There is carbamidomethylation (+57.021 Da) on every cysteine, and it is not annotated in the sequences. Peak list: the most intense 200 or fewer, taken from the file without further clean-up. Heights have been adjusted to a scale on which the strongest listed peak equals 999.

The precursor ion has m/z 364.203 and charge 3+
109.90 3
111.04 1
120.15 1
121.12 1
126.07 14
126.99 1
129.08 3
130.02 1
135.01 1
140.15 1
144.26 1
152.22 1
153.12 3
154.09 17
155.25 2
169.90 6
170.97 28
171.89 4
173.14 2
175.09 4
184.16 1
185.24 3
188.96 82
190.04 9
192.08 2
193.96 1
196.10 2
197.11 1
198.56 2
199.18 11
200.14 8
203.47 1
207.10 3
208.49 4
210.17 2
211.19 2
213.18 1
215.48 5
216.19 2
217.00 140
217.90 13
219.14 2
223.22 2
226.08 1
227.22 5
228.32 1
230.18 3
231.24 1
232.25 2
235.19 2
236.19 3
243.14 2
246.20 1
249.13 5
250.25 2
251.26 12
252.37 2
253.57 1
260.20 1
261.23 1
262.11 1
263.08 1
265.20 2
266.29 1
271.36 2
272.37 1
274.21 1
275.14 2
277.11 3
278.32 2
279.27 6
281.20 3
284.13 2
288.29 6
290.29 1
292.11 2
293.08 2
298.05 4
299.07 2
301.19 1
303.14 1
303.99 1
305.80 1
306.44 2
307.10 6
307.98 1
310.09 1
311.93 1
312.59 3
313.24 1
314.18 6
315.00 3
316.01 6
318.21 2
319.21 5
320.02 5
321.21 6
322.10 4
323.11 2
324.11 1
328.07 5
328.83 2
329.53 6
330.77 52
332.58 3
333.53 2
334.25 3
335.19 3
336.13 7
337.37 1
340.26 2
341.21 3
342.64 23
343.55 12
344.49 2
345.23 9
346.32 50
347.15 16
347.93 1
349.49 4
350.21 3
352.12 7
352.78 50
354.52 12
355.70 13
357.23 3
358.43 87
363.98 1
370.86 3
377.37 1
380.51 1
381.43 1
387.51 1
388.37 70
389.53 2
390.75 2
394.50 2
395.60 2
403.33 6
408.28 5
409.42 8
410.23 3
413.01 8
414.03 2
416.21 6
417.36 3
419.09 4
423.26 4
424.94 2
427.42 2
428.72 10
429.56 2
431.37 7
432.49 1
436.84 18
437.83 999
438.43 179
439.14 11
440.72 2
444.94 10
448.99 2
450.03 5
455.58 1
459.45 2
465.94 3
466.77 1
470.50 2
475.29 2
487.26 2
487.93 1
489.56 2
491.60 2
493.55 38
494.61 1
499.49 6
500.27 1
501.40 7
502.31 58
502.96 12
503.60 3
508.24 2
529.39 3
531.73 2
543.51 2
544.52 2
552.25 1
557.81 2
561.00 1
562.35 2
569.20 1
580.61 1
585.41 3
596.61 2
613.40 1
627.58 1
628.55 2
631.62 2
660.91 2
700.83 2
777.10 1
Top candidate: unassigned

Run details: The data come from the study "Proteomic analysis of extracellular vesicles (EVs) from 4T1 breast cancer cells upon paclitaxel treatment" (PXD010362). The origin of the sample is Mus musculus. Experimental condition: strain: 4T1; material: extracellular vesicles; treatment: vehicle (cremophor); time: 72 h; medium: EV-depleted medium with 5% FBS. Instrument = LTQ Orbitrap Elite. Fragments were measured at unit resolution, so match them within 0.5 m/z.